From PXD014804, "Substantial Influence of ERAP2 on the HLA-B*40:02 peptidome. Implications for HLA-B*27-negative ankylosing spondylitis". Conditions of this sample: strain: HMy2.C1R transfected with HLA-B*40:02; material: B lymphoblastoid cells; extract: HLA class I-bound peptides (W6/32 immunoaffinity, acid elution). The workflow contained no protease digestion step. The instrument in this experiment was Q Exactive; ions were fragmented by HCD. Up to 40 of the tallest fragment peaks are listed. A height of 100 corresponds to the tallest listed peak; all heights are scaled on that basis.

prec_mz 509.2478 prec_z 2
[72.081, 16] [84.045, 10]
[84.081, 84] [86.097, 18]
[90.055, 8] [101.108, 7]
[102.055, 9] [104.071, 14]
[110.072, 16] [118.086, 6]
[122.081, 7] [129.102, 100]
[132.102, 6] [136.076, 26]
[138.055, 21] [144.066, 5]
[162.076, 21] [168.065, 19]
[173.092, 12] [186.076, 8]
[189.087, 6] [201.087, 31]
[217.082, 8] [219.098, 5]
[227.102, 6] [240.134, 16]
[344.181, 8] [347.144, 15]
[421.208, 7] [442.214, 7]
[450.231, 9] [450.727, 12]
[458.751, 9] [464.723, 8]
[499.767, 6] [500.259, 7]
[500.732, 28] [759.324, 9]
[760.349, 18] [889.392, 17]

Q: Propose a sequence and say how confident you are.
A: KEYKSYEA [confident]

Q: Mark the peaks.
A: 84.045: E-H2O immonium, 84.081: K-NH3 immonium, 90.055: y1, 101.108: a1, 102.055: E immonium, 136.076: Y immonium, 201.087: y2-H2O, 219.098: y2, 240.134: b2-H2O, 421.208: b3, 464.723: b7++, 500.732: precursor-NH3++, 760.349: y6, 889.392: y7

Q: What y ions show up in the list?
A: y1, y2, y6 and y7.